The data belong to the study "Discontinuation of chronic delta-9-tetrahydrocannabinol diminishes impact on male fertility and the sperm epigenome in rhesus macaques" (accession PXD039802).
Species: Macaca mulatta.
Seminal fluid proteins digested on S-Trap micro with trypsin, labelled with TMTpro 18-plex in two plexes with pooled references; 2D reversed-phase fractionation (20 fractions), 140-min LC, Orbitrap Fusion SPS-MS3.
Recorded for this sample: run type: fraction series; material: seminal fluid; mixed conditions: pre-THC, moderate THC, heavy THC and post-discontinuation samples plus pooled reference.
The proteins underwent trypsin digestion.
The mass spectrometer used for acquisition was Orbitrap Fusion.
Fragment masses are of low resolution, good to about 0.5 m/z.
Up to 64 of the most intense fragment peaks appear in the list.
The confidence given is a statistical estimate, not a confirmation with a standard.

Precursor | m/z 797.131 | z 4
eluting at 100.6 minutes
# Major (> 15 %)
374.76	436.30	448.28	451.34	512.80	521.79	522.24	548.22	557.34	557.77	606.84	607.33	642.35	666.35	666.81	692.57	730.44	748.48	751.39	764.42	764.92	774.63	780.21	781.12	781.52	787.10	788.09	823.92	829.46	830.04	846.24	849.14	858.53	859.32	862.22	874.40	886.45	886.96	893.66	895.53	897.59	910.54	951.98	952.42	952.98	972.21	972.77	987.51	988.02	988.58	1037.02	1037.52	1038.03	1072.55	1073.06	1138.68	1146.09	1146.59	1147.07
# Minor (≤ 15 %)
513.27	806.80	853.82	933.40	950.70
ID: (tmtpro)-MPNTFM(ox)AVAMDLC(cam)DRDSPFGSIHPR (confidence 0.99)
Monoisotopic mass: 3184.4887 Da | Bonds covered: 12 of 24 | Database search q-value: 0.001 | Neutral mass: 3184.495 Da | Order not shown by the fragments: P2-T4, D11-C13, D14-S17, P18-F19, G20-S21, I22-R25
Marked peaks: y17²⁺ at 987.51 | y16²⁺ at 951.98 | y19²⁺ at 1072.55 | y20²⁺ at 1146.09 | y18²⁺ at 1037.02 | b5 at 895.53 | b4 at 748.48 | y15²⁺ at 886.45 | b1 at 436.30 | y8 at 910.54 | b17²⁺ at 1138.68 | y4 at 522.24 | b4-H2O at 730.44 | y6 at 666.35 | y12²⁺ at 692.57 | b14-H2O²⁺ at 950.70